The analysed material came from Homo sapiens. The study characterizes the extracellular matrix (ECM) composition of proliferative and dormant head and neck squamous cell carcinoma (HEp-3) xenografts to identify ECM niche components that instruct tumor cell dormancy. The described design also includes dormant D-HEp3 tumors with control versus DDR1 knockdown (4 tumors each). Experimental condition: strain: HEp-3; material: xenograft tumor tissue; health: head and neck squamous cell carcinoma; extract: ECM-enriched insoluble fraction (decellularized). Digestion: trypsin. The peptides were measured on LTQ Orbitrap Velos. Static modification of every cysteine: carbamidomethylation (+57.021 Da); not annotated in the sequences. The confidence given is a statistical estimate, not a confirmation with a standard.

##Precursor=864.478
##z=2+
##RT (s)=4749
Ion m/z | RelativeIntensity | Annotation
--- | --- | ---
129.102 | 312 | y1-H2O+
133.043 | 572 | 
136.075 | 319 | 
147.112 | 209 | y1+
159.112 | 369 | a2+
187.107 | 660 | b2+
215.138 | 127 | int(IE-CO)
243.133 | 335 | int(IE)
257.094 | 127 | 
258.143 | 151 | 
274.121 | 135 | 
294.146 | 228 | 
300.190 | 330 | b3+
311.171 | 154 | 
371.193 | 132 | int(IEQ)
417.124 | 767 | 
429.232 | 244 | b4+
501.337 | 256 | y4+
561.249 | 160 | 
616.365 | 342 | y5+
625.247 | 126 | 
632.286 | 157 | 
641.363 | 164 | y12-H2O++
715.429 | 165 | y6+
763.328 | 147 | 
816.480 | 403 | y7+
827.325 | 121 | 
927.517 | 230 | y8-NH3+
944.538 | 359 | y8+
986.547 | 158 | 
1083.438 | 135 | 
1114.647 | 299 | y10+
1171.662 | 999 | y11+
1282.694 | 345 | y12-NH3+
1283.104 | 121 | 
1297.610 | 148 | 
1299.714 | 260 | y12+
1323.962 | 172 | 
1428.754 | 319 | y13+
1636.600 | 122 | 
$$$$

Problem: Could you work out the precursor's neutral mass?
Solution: Applying (m/z − 1.00728) × 2 yields 1726.941 Da.

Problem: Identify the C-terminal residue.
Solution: The residue is lysine (K).

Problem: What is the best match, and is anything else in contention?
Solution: SVIEQGGIQTVDQLIK
Confidence: 0.99

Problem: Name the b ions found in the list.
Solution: b2, b3 and b4.